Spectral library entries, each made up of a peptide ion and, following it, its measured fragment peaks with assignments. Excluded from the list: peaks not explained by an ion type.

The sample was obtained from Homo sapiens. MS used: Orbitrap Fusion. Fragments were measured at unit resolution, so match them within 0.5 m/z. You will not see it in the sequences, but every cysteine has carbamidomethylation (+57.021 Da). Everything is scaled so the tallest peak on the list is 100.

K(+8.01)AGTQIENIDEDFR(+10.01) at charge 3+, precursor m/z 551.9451
185.13	22	y1
314.22	8	y2-18
332.20	100	y2
447.18	8	y3
477.23	11	b5-17
494.31	28	b5
558.29	9	y4-18
576.32	22	y4
577.29	8	y4 iso1
579.34	7	a6
607.36	25	b6
608.38	8	b6 iso1
691.32	50	y5
692.29	18	y5 iso1
736.47	12	b7
804.42	12	y6
805.32	7	y6 iso1
850.42	16	b8
918.45	21	y7
919.33	10	y7 iso1
1030.50	8	y8-17
Probability correct: 99%

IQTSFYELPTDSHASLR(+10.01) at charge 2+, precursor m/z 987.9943
185.09	7	y1
225.10	7	b2-17
242.11	27	b2
298.22	5	y2
343.15	7	b3
385.21	7	y3
412.24	6	b4-18
456.25	6	y4
593.35	6	y5
680.36	27	y6
681.35	11	y6 iso1
896.48	5	y8
975.47	7	y9-18
993.47	100	y9
994.47	56	y9 iso1
1106.55	30	y10
1107.52	21	y10 iso1
1235.58	23	y11
1236.58	17	y11 iso1
1398.62	24	y12
1399.60	23	y12 iso1
1545.65	10	y13
1546.59	9	y13 iso1
1632.67	9	y14
1633.71	9	y14 iso1
1733.75	11	y15
1734.71	11	y15 iso1
Probability correct: 99%

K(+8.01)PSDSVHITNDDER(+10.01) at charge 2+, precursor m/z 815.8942
185.13	23	y1
216.12	12	b2-18
234.11	20	b2
314.16	100	y2
429.12	19	y3
436.16	20	b4
505.35	19	y8^2
622.27	17	b6
655.73	10	y11^2
741.33	11	b7-18
747.74	40	y13^2
759.27	72	y6
760.19	28	y6 iso1
806.74	72	precursor-18^2
872.34	55	y7
873.31	19	y7 iso1
1009.40	84	y8
1010.42	40	y8 iso1
1108.53	17	y9
1195.54	25	y10
1310.53	19	y11
1317.57	32	b12
1318.60	14	b12 iso1
1397.55	22	y12
1398.50	16	y12 iso1
1494.65	17	y13
1495.56	15	y13 iso1
Probability correct: 99%